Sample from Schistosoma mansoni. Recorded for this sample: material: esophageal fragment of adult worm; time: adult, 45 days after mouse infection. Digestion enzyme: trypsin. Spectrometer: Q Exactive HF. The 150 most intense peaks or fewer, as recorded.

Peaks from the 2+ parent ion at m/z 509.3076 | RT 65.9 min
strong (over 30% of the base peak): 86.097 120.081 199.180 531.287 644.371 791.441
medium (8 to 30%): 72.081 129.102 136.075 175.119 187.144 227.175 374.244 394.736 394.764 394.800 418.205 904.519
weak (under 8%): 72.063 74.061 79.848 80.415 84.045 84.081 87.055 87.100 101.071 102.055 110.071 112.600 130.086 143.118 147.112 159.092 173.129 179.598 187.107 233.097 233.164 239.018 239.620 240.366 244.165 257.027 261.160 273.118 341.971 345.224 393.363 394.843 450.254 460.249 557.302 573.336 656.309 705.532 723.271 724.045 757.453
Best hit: ILFLLGADR
ID confidence: 0.99
Next best: none found
PTMs: none
Formula: C48H80N12O12
Theoretical neutral mass: 1016.6019 Da
Matched intensity: 63%
Bonds covered: 6 of 8
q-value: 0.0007
Measured neutral mass: 1016.601 Da
Order not shown by the fragments: G6-D8
Fragment matches:
175.119  y1
418.205  y4
531.287  y5
644.371  y6
791.441  y7
904.519  y8
227.175  b2
374.244  b3
273.118  y2-NH3
199.180  a2
233.164  int LF-CO
261.160  int LF
86.097  Imm-L/I
120.081  Imm-F
87.100  Imm-L/I isotope